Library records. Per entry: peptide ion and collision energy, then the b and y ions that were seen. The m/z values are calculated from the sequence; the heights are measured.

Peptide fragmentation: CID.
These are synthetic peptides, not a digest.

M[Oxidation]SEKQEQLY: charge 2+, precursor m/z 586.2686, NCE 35
182.081 5 y1
235.075 3 b2
246.610 1 b4++
295.165 21 y2
310.639 1 b5++
364.117 4 b3
375.160 1 b6++
423.224 4 y3
469.235 1 y7++
492.212 2 b4
495.732 100 b8++
512.751 1 y8++
552.266 1 y4
620.271 4 b5
680.325 2 y5
749.313 9 b6
808.420 4 y6
877.372 47 b7
937.463 2 y7
990.456 11 b8
1024.495 1 y8

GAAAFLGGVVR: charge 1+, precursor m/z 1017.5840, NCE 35
373.256 24 y3
418.208 50 b5
430.277 28 y4
487.299 44 y5
531.293 42 b6
588.314 36 b7
600.383 68 y6
645.336 60 b8
744.404 100 b9
747.451 46 y7
818.488 55 y8
843.472 42 b10
889.525 47 y9
960.562 11 y10

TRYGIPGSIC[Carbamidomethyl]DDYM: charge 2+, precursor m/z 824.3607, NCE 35
258.156 1 b2
313.122 5 y2
373.203 1 b7++
421.219 1 b3
428.149 1 y3
473.261 1 b9++
478.241 3 b4
543.176 1 y4
553.277 1 b10++
591.325 93 b5
668.304 3 b12++
688.378 2 b6
703.206 6 y5
745.399 5 b7
749.835 32 b13++
773.837 1 y13++
816.290 1 y6
832.431 2 b8
903.322 1 y7
945.515 13 b9
960.344 1 y8
1057.396 100 y9
1105.546 3 b10
1170.481 1 y10
1220.573 2 b11
1227.502 1 y11
1335.600 6 b12
1390.565 3 y12
1498.663 1 b13

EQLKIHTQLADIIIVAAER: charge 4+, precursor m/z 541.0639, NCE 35
175.119 2 y1
188.103 1 y3++
223.622 1 y4++
250.147 1 b4++
258.108 1 b2
273.156 10 y5++
284.164 1 b7+++
304.162 4 y2
306.689 1 b5++
329.698 16 y6++
364.545 1 b9+++
371.193 1 b3
375.199 28 y3
375.219 28 b6++
386.240 1 y7++
388.224 1 b10+++
425.743 1 b7++
442.782 1 y8++
446.236 49 y4
464.261 1 b12+++
489.772 1 b8++
499.287 2 b4
501.956 13 b13+++
545.304 1 y5
546.314 3 b9++
581.833 1 b10++
592.356 1 y11++
596.352 32 b16+++
612.372 1 b5
620.031 9 b17+++
635.382 2 y17+++
639.346 4 b11++
656.385 1 y12++
658.388 25 y6
663.046 1 b18+++
678.069 1 y18+++
695.888 43 b12++
749.430 1 b6
752.430 100 b13++
771.472 1 y7
775.438 1 y14++
808.972 51 b14++
850.478 1 b7
858.506 2 b15++
884.556 1 y8
952.570 1 y17++
978.537 1 b8
1091.621 1 b9

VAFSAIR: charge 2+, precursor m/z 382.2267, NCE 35
171.113 38 b2
175.119 1 y1
223.640 1 y4++
288.203 5 y2
297.174 18 y5++
318.181 8 b3
332.692 1 y6++
359.240 7 y3
405.213 3 b4
446.272 19 y4
476.250 2 b5
589.334 2 b6
593.341 100 y5
664.378 9 y6

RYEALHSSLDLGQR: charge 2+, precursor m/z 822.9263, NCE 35
303.178 2 y2
320.172 1 b2
360.199 2 y3
429.217 1 b7++
438.233 1 y8++
449.214 5 b3
473.283 89 y4
506.762 1 y9++
520.251 2 b4
529.275 1 b9++
563.304 1 y10++
586.788 8 b10++
588.310 4 y5
598.823 1 y11++
633.336 5 b5
643.330 1 b11++
663.344 2 y12++
671.841 2 b12++
701.394 1 y6
735.870 3 b13++
744.876 2 y13++
770.394 6 b6
788.426 4 y7
857.426 3 b7
875.458 5 y8
944.458 1 b8
1012.517 6 y9
1057.542 3 b9
1125.601 3 y10
1172.569 100 b10
1196.638 9 y11
1285.654 2 b11
1325.681 3 y12
1342.675 1 b12
1470.734 5 b13
1488.744 5 y13

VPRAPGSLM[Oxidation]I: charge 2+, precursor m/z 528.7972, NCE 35
197.128 1 b2
261.163 2 b5++
279.137 15 y2
333.190 1 b7++
353.230 3 b3
389.732 4 b8++
392.221 4 y3
424.267 13 b4
430.737 1 y8++
463.250 100 b9++
479.253 19 y4
479.263 19 y9++
521.319 1 b5
536.275 1 y5
578.341 2 b6
633.328 13 y6
665.373 5 b7
704.365 3 y7
778.457 30 b8
860.466 2 y8
925.492 3 b9
957.519 1 y9

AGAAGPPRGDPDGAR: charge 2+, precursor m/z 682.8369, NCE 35
200.103 1 b3
246.156 1 y2
271.140 1 b4
303.178 24 y3
328.162 1 b5
344.156 1 y7++
368.198 1 b9++
418.204 1 y4
425.214 1 b6
515.257 79 y5
519.260 1 y10++
522.267 1 b7
547.771 1 y11++
560.263 1 b13++
583.289 1 y12++
595.781 1 b14++
630.284 1 y6
647.318 1 y14++
678.368 1 b8
687.306 1 y7
735.390 1 b9
843.407 1 y8
850.417 100 b10
947.469 1 b11
1037.512 1 y10
1062.496 27 b12
1094.534 1 y11
1119.518 1 b13
1165.571 1 y12
1190.555 2 b14
1236.608 1 y13

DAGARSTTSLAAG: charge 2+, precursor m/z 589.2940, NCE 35
187.071 1 b2
218.114 2 y3
244.093 1 b3
315.130 1 b4
330.159 1 b7++
331.198 1 y4
418.230 4 y5
424.199 1 b9++
432.233 1 y9++
467.751 1 y10++
471.231 4 b5
480.741 9 b10++
496.262 3 y11++
516.259 91 b11++
519.277 1 y6
531.781 1 y12++
551.778 100 b12++
558.263 2 b6
620.325 1 y7
659.311 2 b7
707.357 1 y8
760.358 3 b8
847.390 3 b9
863.458 1 y9
934.495 1 y10
960.474 11 b10
991.517 1 y11
1031.512 10 b11
1062.554 1 y12

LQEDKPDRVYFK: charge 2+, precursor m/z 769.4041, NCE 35
242.150 15 b2
294.181 10 y2
356.187 3 b6++
371.193 9 b3
413.701 1 b7++
414.224 1 y6++
457.245 9 y3
462.751 2 y7++
486.219 25 b4
491.751 1 b8++
526.798 23 y8++
541.285 2 b9++
556.313 7 y4
584.311 19 y9++
614.314 8 b5
648.833 20 y10++
696.351 36 b11++
711.367 2 b6
712.414 50 y5
712.862 50 y11++
826.394 31 b7
827.441 13 y6
924.494 100 y7
982.495 7 b8
1052.589 70 y8
1081.564 14 b9
1167.616 16 y9
1244.627 26 b10
1296.658 18 y10
1391.695 10 b11
1424.717 1 y11

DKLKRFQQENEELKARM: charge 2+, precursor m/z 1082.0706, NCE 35
306.159 1 y2
357.213 1 b3
377.197 1 y3
485.308 1 b4
505.292 1 y4
560.277 1 y9++
587.322 1 b9++
618.376 6 y5
624.306 1 y10++
641.409 1 b5
644.344 1 b10++
688.335 1 y11++
747.418 6 y6
761.870 1 y12++
773.386 1 b12++
788.478 1 b6
829.928 2 b13++
839.920 3 y13++
876.461 2 y7
893.976 1 b14++
903.968 1 y14++
916.536 3 b7
929.495 3 b15++
960.510 4 y15++
990.504 9 y8
1007.545 18 b16++
1024.557 100 y16++
1044.595 1 b8